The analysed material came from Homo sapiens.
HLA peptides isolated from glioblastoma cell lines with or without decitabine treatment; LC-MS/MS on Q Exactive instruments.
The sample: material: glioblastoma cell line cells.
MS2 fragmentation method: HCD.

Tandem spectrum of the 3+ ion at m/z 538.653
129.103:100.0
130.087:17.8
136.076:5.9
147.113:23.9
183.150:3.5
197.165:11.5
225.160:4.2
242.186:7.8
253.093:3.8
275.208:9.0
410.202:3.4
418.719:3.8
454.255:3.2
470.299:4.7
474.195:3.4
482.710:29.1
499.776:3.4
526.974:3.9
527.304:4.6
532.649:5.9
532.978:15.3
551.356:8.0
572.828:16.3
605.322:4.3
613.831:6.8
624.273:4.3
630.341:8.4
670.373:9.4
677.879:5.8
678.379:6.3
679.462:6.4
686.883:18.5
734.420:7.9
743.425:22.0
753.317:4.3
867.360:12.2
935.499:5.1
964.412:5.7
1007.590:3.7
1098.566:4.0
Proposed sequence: KLLDHDNVKYLKK - 99%
Modifications: none
Chemical formula: C74H124N20O20
Intensity explained: 77%
Bond coverage: 11 of 12
Source protein: Ganglioside-induced differentiation-associated protein 1 (GDAP1, Q8TB36)
Organism: Homo sapiens
Neutral mass: 1612.937 Da
Peak labels:
- 129.103: y1-H2O
- 147.113: y1
- 743.425: y12 2+
- 686.883: y11 2+
- 130.087: y1-NH3
- 572.828: y9 2+
- 532.978: p-NH3 3+
- 670.373: b11 2+
- 275.208: y2
- 630.341: y10 2+
- 551.356: y4
- 734.420: b12 2+
- 242.186: b2
- 613.831: b10 2+
- 678.379: y11-H2O 2+ isotope
- 136.076: imm Y
- 532.649: p-H2O 3+
- 677.879: y11-H2O 2+
- 935.499: b8
- 470.299: b4
- 605.322: b10-NH3 2+
- 225.160: b2-NH3
- 253.093: internal DH
- 418.719: b7 2+
- 1007.590: y8
- 410.202: b7-NH3 2+